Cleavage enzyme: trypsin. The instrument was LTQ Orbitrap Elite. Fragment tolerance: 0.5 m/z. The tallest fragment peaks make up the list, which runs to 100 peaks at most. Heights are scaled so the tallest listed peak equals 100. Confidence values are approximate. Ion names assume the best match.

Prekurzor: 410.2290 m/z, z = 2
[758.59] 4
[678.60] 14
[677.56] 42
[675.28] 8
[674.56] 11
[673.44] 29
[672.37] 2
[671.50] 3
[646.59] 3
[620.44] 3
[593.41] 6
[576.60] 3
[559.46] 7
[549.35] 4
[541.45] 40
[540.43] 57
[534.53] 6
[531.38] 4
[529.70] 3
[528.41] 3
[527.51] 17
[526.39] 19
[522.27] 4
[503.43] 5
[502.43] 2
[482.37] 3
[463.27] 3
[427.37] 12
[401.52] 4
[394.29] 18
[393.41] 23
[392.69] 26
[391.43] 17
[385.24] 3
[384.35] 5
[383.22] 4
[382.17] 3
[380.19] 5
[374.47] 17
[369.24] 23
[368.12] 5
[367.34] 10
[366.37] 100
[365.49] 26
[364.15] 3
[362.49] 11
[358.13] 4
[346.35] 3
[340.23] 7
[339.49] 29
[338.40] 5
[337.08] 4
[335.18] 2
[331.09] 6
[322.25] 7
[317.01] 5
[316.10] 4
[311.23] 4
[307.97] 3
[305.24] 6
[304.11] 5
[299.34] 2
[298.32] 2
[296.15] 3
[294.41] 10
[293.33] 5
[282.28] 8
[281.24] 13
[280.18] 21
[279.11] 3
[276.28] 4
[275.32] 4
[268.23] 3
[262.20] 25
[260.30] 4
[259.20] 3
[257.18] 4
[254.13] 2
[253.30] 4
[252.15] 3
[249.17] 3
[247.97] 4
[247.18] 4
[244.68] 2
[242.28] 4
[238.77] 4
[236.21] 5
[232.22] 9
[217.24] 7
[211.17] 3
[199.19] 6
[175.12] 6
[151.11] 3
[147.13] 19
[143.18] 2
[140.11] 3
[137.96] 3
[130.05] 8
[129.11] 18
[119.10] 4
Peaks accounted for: 147.13: y1 +K | 294.41: y2 +F | 393.41: y3 +V | 540.43: y4 +F | 677.56: y5 +H | 339.49: y5^2 | 143.18: b2 +AA | 280.18: b3 +H | 427.37: b4 +F | 526.39: b5 +V | 673.44: b6 +F | 129.11: y1-18 | 262.20: b3-18 | 674.56: b6 iso1 | 678.60: y5 iso1
Proposed peptide: AAHFVFK, probability 0.99
Elemental formula: C41H58N10O8 | Calculated mass: 818.4439 Da | Matched intensity: 35% | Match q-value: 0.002 | Neutral mass: 818.443 Da | Order taken from the database: none